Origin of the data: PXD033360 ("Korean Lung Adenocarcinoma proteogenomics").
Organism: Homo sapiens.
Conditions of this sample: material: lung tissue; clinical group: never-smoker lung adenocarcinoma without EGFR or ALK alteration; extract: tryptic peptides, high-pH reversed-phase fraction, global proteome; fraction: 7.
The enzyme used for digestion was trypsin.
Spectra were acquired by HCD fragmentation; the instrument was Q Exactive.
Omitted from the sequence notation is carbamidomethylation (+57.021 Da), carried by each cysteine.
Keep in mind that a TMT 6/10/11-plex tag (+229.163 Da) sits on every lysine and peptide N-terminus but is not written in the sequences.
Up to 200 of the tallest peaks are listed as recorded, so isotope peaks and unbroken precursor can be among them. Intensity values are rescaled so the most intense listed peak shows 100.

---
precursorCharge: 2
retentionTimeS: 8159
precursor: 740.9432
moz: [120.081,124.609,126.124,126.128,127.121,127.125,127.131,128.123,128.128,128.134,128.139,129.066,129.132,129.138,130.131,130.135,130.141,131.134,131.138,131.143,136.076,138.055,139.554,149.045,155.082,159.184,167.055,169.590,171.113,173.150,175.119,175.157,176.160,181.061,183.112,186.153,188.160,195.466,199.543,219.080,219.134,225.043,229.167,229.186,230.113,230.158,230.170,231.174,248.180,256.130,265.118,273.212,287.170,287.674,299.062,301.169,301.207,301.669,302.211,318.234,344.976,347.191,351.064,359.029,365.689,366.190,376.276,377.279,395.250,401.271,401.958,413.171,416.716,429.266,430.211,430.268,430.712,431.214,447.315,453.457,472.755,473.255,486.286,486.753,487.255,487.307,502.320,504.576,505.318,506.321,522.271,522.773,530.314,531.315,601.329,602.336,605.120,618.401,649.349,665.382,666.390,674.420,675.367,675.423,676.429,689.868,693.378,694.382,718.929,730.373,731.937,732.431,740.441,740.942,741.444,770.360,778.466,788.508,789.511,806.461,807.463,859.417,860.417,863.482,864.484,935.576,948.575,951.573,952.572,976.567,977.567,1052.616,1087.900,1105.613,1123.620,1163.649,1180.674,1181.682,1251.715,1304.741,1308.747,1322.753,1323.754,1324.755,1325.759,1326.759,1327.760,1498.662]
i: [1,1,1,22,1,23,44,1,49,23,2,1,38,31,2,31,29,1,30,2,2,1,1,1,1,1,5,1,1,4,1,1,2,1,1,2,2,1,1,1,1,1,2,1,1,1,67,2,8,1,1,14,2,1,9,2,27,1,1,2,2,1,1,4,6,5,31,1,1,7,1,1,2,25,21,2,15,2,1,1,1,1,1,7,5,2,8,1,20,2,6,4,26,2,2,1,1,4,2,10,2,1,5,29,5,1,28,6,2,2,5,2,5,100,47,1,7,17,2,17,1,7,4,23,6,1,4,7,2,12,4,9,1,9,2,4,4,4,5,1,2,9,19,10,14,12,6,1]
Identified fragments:
740.942  parent^2+
230.170  whole tag
128.128  tag reporter
741.444  parent^2+ isotope
127.131  tag reporter
129.132  tag reporter
376.276  y1
129.138  tag reporter
130.135  tag reporter
131.138  tag reporter
675.423  y4
130.141  tag reporter
693.378  b4
301.207  b1
530.314  b3
429.266  b2
863.482  b6
128.134  tag reporter
127.125  tag reporter
126.128  tag reporter
505.318  y2
788.508  y5
806.461  b5
273.212  a1
976.567  b7
665.382  a4
1052.616  y7
1105.613  b8
502.320  a3
401.271  a2
951.573  y6
778.466  a5
694.382  b4 isotope
864.484  b6 isotope
675.367  b4-18
676.429  y4 isotope
731.937  parent-18^2+
618.401  y3
1180.674  y8
1163.649  y8-17
948.575  a7
977.567  b7 isotope
1181.682  y8 isotope
136.076  imm Y
128.139  tag reporter
789.511  y5 isotope
952.572  y6 isotope
130.131  tag reporter
531.315  b3 isotope
487.307  y2-18
131.143  tag reporter
666.390  a4 isotope
231.174  whole tag isotope
430.268  b2 isotope
506.321  y2 isotope
807.463  b5 isotope
265.118  int. TY
302.211  b1 isotope
377.279  y1 isotope
230.113  int. QT
128.123  tag reporter
131.134  tag reporter
127.121  tag reporter
126.124  tag reporter
171.113  int. LG
Match: AQTYLGIEK (prob. 99%)
PTMs: only the fixed ones; Mass error: +1.1 ppm; Intensity explained: 78%; Cleavages seen: 8 of 8; Protein: Utrophin (UTRN, P46939); Protein positions: 218-226; Observed mass: 1479.872 Da; Residues the ladder does not order: none